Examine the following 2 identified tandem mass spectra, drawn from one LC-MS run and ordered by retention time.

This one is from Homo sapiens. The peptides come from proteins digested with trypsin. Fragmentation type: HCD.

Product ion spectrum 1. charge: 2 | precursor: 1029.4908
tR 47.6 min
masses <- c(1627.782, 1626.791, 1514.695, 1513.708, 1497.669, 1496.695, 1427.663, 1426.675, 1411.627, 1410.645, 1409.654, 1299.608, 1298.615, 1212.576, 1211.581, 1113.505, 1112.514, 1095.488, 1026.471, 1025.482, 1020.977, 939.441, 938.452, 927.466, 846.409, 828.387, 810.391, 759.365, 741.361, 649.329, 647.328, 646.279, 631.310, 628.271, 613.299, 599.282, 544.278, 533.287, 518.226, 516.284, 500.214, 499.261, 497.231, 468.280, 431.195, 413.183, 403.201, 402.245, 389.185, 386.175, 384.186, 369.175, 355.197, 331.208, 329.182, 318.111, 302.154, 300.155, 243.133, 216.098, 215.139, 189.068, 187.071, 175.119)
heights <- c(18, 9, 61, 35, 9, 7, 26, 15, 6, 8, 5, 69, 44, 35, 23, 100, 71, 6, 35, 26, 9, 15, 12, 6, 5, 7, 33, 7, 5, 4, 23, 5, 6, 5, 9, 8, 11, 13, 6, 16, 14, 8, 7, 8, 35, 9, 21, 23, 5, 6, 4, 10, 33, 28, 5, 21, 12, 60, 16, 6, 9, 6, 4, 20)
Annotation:
  175.12 y1
  187.07 internal EG
  189.07 internal GM
  215.14 a2
  216.10 internal SQ
  243.13 b2
  300.16 b3
  302.15 internal GML
  318.11 internal EGM
  329.18 internal LSQ
  331.21 y3
  389.19 internal GMLS
  402.25 y4
  403.20 a4
  413.18 b4-18
  431.20 b4
  516.28 a5
  533.29 y5
  544.28 b5
  613.30 b6-18
  631.31 b6
  647.33 y6
  741.36 b7-18
  759.37 b7
  810.39 y7
  828.39 b8-18
  846.41 b8
  927.47 b9-18
  938.45 y8
  1025.48 y9
  1095.49 y10-17
  1112.51 y10
  1211.58 y11
  1212.58 y11 iso1
  1298.62 y12
  1299.61 y12 iso1
  1409.65 y13-17
  1410.65 b13
  1426.68 y13
  1513.71 y14
  1626.79 y15
  1627.78 y15 iso1
Peptide call: LEGMLSQSVSSQYNMAGVR as its M+1 isotope
Chance of being right: 0.90

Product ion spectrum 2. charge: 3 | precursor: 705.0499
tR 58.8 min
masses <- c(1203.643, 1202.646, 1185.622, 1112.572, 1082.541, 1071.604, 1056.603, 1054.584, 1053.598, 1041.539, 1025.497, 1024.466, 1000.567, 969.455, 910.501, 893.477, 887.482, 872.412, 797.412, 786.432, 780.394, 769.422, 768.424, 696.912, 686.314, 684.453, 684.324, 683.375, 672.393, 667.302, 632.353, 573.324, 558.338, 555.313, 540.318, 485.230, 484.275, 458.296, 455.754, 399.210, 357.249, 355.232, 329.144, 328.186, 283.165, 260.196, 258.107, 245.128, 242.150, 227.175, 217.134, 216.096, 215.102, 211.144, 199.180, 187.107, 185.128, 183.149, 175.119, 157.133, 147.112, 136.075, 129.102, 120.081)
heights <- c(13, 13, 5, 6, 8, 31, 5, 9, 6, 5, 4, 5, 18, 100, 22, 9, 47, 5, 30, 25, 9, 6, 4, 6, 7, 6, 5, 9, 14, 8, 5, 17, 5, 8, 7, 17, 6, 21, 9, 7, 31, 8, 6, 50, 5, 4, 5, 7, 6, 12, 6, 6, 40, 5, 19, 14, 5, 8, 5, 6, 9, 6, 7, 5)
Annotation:
  129.10 y1-18
  147.11 y1
  157.13 internal AL-28
  183.15 internal PL-28
  185.13 internal AL
  187.11 internal VD-28
  199.18 a2
  211.14 internal PL
  215.10 internal VD
  216.10 internal TN
  227.18 b2
  242.15 internal LQ
  258.11 internal QE
  260.20 y2
  328.19 y6-17(2+)
  329.14 internal QEA
  355.23 b3
  357.25 y3
  458.30 y4
  484.28 b4
  555.31 b5
  573.32 y5
  672.39 y6
  683.38 b6
  768.42 y7-18
  769.42 a7
  780.39 b7-17
  786.43 y7
  797.41 b7
  887.48 y8
  893.48 b8-17
  910.50 b8
  1000.57 y9
  1041.54 b9
  1053.60 y10-18
  1054.58 y10-17
  1071.60 y10
  1112.57 b10
  1185.62 y11-17
  1202.65 y11
  1203.64 y11 iso1
Peptide call: ILQEAQNLMALTNVDTPLK as its M+1 isotope
Chance of being right: 0.90